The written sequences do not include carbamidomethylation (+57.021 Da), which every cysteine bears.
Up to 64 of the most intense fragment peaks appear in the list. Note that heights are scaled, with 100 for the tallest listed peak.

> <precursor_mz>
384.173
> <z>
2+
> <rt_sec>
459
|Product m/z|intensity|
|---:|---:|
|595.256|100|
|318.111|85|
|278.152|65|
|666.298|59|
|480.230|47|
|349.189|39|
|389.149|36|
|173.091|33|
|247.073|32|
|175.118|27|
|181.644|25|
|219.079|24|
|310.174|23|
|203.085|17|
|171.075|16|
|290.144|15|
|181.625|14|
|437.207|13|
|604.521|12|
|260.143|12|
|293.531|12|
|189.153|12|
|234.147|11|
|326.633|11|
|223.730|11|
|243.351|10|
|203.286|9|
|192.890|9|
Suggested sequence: TADMAMK
Confidence: 0.99
Modified residues: none
Molecular formula: C30H54N8O11S2
Backbone bonds with an ion: 5 of 6
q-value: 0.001
Species: Saccharomyces cerevisiae
Measured neutral mass: 766.331 Da
Order not fixed by the main ion series: M6-K7
Fragment ions:
  278.152 y2
  349.189 y3
  480.230 y4
  595.256 y5
  666.298 y6
  173.091 b2
  260.143 y2-H2O
  203.085 int MA
  219.079 int DM-CO
  247.073 int DM
  318.111 int ADM
  389.149 int ADMA

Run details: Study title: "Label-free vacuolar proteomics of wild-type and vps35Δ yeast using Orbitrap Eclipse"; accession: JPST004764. Sample source (organism): Saccharomyces cerevisiae. The study asks which proteins, especially retromer cargoes, accumulate in the vacuole when the retromer subunit Vps35 is missing. Vacuoles were isolated from wild-type and vps35 deletion budding yeast grown to stationary phase and compared by label-free proteomics. Sample conditions: strain: BY4741; material: isolated vacuoles; genotype: vps35 deletion; time: stationary phase. Proteolytic enzyme: trypsin. Recorded with HCD fragmentation (instrument: Orbitrap Eclipse).